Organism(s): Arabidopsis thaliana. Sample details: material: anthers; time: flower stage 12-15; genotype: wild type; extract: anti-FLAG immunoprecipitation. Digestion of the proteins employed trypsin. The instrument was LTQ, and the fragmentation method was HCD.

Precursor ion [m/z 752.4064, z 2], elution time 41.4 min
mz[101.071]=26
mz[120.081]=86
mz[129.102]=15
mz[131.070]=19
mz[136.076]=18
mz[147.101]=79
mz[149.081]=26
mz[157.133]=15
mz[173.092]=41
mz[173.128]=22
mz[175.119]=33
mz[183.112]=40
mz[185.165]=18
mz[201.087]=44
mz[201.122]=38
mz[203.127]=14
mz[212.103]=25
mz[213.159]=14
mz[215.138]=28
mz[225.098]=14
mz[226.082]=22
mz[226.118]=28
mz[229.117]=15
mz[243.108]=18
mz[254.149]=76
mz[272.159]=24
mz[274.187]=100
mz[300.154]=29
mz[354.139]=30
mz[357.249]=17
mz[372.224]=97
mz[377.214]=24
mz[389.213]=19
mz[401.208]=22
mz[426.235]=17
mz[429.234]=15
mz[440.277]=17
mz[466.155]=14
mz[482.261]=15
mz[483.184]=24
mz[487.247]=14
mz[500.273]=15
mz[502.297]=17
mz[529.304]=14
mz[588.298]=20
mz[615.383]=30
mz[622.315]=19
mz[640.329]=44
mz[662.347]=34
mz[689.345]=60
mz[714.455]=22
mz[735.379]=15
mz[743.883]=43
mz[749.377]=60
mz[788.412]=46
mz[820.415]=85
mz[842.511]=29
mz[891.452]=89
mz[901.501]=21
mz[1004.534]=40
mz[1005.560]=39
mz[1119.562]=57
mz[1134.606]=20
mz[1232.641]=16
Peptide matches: {"VTALDLAASGIDTTR": 0.99}
Mods: none; Formula: C63H110N18O24; Calculated monoisotopic mass: 1502.7940 Da; Precursor error: +2.8 ppm; Cleavages seen: 10 of 14; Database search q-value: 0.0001; Precursor neutral mass: 1502.798 Da; Residues whose order the peaks leave open: V1-T2, G10-D12
Assigned peaks: {"y1+": 175.119, "y3+": 377.214, "y6+": 662.347, "y7+": 749.377, "y8+": 820.415, "y9+": 891.452, "y10+": 1004.534, "y11+": 1119.562, "y12+": 1232.641, "b2+": 201.122, "b3+": 272.159, "b5+": 500.273, "y5-NH3+": 588.298, "b2-H2O+": 183.112, "b3-H2O+": 254.149, "b5-H2O+": 482.261, "a2+": 173.128, "precursor-NH3++": 743.883, "internal-ALD": 300.154}
Probable second peptide in the scan: AEEAINHLGADSFLVTTDPQK (3+, m/z 752.71): b2+ 201.087, y3+ 372.224, y4+ 487.247, y6+ 689.345, y7+ 788.412, y8+ 901.501